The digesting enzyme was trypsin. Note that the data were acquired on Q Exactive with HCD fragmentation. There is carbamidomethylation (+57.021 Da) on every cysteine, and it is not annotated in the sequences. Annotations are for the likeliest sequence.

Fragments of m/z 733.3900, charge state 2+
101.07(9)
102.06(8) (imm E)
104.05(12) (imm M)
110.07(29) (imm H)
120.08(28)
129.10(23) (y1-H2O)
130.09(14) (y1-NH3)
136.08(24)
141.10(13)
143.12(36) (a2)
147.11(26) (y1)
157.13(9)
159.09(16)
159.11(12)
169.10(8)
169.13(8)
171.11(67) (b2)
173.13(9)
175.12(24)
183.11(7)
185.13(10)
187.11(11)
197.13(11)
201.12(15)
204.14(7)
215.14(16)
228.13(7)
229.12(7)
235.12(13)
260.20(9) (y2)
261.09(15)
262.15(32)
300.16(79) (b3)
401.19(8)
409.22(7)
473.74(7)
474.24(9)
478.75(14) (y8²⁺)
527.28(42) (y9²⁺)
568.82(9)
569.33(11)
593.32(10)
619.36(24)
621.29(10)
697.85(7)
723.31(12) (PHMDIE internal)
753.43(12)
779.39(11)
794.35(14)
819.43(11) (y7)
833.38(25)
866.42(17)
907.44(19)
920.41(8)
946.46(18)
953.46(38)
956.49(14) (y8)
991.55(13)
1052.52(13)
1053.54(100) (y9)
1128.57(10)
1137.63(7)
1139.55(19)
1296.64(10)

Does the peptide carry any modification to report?
No modification to report.

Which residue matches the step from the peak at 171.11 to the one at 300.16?
Difference 129.05, in line with glutamate (E) (residue mass 129.04).

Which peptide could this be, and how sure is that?
AVEIPHMDIEALK - 99%

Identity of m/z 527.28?
What appears at m/z 527.28 is y9²⁺, namely the last 9 residues (PHMDIEALK), charge 2+.

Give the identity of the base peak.
Ion y9 is the peak at m/z 1053.54: the last 9 residues (PHMDIEALK), charge 1+.

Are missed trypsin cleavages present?
Zero missed sites.